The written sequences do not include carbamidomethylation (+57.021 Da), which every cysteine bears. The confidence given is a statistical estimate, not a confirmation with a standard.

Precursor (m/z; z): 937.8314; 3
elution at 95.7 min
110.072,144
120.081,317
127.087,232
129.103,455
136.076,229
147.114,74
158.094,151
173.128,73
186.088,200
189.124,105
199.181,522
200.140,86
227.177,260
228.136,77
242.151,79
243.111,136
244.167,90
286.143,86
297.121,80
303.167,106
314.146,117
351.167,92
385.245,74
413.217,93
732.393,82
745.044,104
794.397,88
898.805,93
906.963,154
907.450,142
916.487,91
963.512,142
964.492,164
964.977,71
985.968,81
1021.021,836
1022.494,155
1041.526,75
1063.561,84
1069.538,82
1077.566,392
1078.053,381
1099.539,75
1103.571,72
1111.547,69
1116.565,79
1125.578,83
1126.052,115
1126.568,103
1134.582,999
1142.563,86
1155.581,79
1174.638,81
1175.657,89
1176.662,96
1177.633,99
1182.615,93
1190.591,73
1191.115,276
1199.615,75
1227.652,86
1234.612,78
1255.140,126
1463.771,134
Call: LIASLNCDALRHVYGELDINIQNAV
Certainty: 90%
Mods: only the fixed ones
Backbone bonds with an ion: 12 of 24
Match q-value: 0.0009
Organism: Pogona vitticeps
Order taken from the database: A3-S4, L5-R11, H12-V13, Y14-E16, A24-V25
Peaks accounted for: 1134.58 [b20++]; 1021.02 [b18++]; 199.18 [a2]; 1077.57 [b19++]; 1191.12 [b21++]; 227.18 [b2]; 136.08 [Imm-Y]; 186.09 [internal NA]; 906.96 [b16++]; 158.09 [internal NA-CO]; 110.07 [Imm-H]; 963.51 [b17++]; 243.11 [internal QN]; 1463.77 [b13]; 1255.14 [b22++]; 314.15 [internal QNA]; 1126.05 [b20-NH3++]; 303.17 [y3]; 189.12 [y2]; 1182.62 [b21-NH3++]; 413.22 [y4-H2O]; 200.14 [internal LN-CO]; 286.14 [y3-NH3]; 1227.65 [b11]; 1125.58 [b20-H2O++]; 732.39 [b13++]; 242.15 [internal IQ]; 228.14 [internal LN]; 385.25 [b4]; 1111.55 [y10-NH3]

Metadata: The study's record names Anolis carolinensis and Pogona vitticeps. The peptides result from digestion with trypsin. Instrument used: Orbitrap Exploris 480. Fragmentation used: HCD.